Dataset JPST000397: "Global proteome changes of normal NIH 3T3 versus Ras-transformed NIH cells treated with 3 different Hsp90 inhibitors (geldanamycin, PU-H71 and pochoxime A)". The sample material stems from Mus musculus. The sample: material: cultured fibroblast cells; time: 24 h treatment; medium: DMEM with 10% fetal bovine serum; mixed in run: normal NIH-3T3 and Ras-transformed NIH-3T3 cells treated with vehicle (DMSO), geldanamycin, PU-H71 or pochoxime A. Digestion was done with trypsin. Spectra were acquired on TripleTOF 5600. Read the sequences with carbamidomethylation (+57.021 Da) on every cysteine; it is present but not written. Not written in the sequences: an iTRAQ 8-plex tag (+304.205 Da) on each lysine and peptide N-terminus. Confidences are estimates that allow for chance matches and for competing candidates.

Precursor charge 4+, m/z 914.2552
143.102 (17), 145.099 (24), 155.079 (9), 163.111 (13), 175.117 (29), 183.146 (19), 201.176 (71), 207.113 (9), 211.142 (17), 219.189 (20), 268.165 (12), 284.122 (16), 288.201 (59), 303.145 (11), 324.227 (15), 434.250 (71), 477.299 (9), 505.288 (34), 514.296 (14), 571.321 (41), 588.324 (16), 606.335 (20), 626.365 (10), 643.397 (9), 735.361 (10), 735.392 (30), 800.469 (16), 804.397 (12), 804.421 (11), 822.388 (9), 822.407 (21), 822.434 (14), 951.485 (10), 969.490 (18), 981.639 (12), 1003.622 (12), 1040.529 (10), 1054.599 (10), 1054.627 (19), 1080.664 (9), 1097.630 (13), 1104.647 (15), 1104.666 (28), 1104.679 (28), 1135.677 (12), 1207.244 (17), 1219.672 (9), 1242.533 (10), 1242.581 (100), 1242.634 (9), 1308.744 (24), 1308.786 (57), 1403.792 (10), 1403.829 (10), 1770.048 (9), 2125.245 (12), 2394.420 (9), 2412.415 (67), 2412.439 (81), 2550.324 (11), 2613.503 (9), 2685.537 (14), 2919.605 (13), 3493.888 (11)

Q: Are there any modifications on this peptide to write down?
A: None.

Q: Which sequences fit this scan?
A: EATESFASDPILYRPVAVALDTKGPEIR
P(correct): 0.99
Runners-up: nothing close

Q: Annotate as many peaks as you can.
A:
mz,ion
155.079,int GP
175.117,y(1)
211.142,int PI
268.165,int PVA
284.122,int GPE
288.201,y(2)
324.227,int PIL
434.250,b(1)
477.299,a(2)
505.288,b(2)
514.296,y(4)
571.321,y(5)
588.324,b(3)-H2O
606.335,b(3)
735.392,b(4)
804.397,b(5)-H2O
822.407,b(5)
951.485,b(6)-H2O
969.490,b(6)
1003.622,y(6)
1040.529,b(7)
1104.666,y(7)
1219.672,y(8)
1242.581,b(9)
1403.829,y(10)
1770.048,y(14)
2394.420,y(19)-H2O
2412.439,y(19)
2550.324,b(21)
2685.537,y(22)
2919.605,y(24)

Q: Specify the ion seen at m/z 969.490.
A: Peak m/z 969.490 -> b(6): the first 6 residues (EATESF), charge 1+.

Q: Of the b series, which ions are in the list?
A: b1, b2, b3, b4, b5, b6, b7, b9 and b21.

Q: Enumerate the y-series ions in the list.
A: y1, y2, y4, y5, y6, y7, y8, y10, y14, y19, y22 and y24.